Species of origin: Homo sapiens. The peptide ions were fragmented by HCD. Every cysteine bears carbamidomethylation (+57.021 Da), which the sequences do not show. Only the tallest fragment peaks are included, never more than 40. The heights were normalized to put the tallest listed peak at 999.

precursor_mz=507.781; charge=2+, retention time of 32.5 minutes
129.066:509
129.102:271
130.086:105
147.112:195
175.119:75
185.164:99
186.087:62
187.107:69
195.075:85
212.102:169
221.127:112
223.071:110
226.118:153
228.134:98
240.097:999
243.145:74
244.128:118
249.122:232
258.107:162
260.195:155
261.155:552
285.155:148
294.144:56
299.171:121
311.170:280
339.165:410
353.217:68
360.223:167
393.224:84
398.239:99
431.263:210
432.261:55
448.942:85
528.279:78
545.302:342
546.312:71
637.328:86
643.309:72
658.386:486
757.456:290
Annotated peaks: 129.102 y(1)-H2O, 130.086 y(1)-NH3, 147.112 y(1), 186.087 NA internal, 228.134 QV internal, 240.097 b(2)-H2O, 243.145 y(2)-H2O, 244.128 y(2)-NH3, 258.107 b(2), 261.155 y(2), 285.155 NAV internal, 299.171 LNA internal, 339.165 b(3)-H2O, 360.223 y(3), 398.239 VLNA internal, 431.263 y(4), 528.279 y(5)-NH3, 545.302 y(5), 637.328 b(6)-H2O, 658.386 y(6), 757.456 y(7)
Assignment: EQVLNAVNK
Certainty: high
Alternative assignments: -
Modified residues: none
Calculated mass: 1013.5506 Da
Share of listed intensity explained: 67%
Backbone bonds with an ion: 7 of 8
Source protein: Retinoid-inducible serine carboxypeptidase (SCPEP1, Q9HB40)